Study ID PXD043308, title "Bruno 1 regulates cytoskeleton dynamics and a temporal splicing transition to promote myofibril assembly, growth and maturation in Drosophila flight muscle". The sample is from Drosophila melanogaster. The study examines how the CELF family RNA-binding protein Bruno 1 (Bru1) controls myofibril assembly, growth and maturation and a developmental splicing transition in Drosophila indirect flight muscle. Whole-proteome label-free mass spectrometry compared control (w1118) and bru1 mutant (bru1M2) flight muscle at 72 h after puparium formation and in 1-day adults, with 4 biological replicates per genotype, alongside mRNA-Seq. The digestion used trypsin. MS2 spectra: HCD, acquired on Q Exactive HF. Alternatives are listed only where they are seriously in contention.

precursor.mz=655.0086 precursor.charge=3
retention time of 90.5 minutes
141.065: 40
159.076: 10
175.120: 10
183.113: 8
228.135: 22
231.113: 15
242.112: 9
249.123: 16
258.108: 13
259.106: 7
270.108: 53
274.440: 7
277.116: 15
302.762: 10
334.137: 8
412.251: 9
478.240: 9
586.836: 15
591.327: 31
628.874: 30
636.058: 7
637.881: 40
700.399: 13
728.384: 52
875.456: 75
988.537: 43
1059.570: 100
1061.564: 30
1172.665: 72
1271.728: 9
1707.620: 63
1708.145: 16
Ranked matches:
#1 GTEFEGAVIALFHLMATR [99%]
Theoretical neutral mass: 1962.0033 Da
Intensity explained: 73%
Bond coverage: 11 of 17
Precursor neutral mass: 1962.004 Da
Ions assigned: [(175.120, "y1"), (478.240, "y4"), (591.327, "y5"), (728.384, "y6"), (875.456, "y7"), (988.537, "y8"), (1059.570, "y9"), (1172.665, "y10"), (586.836, "y10++"), (1271.728, "y11"), (700.399, "y13++"), (159.076, "b2"), (231.113, "y4-NH3++"), (141.065, "b2-H2O"), (270.108, "b3-H2O"), (228.135, "int GAV"), (249.123, "int EF-CO"), (258.108, "int EGA"), (259.106, "int EF-H2O"), (277.116, "int EF"), (334.137, "int FEG")]